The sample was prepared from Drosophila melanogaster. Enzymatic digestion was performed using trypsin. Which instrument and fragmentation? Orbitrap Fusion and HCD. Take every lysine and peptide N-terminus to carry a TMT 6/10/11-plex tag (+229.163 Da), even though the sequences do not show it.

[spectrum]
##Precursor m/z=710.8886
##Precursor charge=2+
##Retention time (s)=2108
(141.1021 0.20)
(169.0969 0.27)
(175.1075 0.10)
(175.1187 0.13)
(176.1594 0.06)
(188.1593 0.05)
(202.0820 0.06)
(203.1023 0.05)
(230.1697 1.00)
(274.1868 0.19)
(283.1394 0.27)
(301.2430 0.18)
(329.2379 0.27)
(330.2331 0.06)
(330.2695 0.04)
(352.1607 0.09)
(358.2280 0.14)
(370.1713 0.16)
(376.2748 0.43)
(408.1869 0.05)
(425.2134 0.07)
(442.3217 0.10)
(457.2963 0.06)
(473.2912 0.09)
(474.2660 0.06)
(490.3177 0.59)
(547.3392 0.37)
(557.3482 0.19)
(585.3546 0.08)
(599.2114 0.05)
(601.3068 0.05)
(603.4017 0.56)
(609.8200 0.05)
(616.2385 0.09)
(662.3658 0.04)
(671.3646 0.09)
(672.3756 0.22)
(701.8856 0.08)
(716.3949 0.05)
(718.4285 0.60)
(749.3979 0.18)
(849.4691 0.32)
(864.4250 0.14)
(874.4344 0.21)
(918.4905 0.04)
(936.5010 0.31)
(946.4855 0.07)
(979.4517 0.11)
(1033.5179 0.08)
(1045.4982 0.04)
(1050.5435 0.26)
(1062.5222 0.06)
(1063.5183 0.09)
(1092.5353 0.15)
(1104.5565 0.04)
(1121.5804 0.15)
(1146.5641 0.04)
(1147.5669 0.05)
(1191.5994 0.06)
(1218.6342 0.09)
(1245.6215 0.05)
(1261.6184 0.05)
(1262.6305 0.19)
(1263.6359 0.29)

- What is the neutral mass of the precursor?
  From (m/z − 1.00728) × 2 we get 1419.763 Da.

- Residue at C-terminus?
  That is lysine (K).

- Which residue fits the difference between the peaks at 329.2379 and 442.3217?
  gap=113.0838; residue=leucine or isoleucine (L/I); residue mass=113.0841

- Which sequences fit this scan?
  * VIDDSDGNK: almost certain

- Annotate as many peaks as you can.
  intact tag = 230.1697, a1 = 301.2430, b1 = 329.2379, y1 = 376.2748, b2 = 442.3217, y2-17 = 473.2912, y2 = 490.3177, y3 = 547.3392, b3 = 557.3482, y4 = 662.3658, b4 = 672.3756, precursor-18^2 = 701.8856, y5 = 749.3979, y6 = 864.4250, b6 = 874.4344, y7 = 979.4517, b8 = 1045.4982, y8 = 1092.5353

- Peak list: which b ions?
  b1, b2, b3, b4, b6 and b8.

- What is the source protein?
  IP21291p (CG14353-RA, B3DNI4), residues 317 to 325 (shared; other genes: 1).